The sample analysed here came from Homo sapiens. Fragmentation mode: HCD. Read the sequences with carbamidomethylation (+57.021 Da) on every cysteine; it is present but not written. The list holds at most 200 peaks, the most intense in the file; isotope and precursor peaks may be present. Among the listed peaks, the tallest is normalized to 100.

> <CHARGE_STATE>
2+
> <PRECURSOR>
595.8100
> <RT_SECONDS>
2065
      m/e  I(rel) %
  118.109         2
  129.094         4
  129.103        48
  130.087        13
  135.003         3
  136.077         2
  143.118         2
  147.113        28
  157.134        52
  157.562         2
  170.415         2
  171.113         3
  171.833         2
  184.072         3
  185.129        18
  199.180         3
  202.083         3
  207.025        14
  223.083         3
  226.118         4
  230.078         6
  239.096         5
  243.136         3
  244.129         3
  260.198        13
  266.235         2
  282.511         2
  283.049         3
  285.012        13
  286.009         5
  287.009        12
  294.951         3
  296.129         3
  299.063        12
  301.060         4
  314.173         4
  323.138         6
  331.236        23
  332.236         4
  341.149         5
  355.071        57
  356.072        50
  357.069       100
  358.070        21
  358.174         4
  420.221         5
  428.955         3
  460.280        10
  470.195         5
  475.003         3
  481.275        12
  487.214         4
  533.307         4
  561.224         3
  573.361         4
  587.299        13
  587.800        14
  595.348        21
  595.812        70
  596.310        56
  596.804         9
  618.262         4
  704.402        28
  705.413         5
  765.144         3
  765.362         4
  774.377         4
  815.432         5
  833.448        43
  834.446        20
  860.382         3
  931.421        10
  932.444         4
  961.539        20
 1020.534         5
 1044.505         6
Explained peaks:
147.11	y1 +K
260.20	y2 +L
331.24	y3 +A
460.28	y4 +E
573.36	y5 +L
704.40	y6 +M
833.45	y7 +E
961.54	y8 +K
481.28	y8++
230.08	b2 +ND
358.17	b3 +K
487.21	b4 +E
618.26	b5 +M
860.38	b7 +LE
931.42	b8 +A
1044.51	b9 +L
129.10	y1-H2O
130.09	y1-NH3
815.43	y7-H2O
341.15	b3-NH3
470.20	b4-NH3
202.08	a2
587.30	prec-NH3++
595.81	prec++
314.17	internal-LEA
332.24	y3 13C
587.80	prec-NH3++ 13C
596.31	prec++ 13C
834.45	y7 13C
Proposed sequence: NDKEMLEALK
How sure: very strong
Modified residues: none
Chemical formula: C50H87N13O18S
Cleavages seen: 8 of 9
Protein: Conserved oligomeric Golgi complex subunit 6 (COG6, Q9Y2V7)
Neutral mass: 1189.605 Da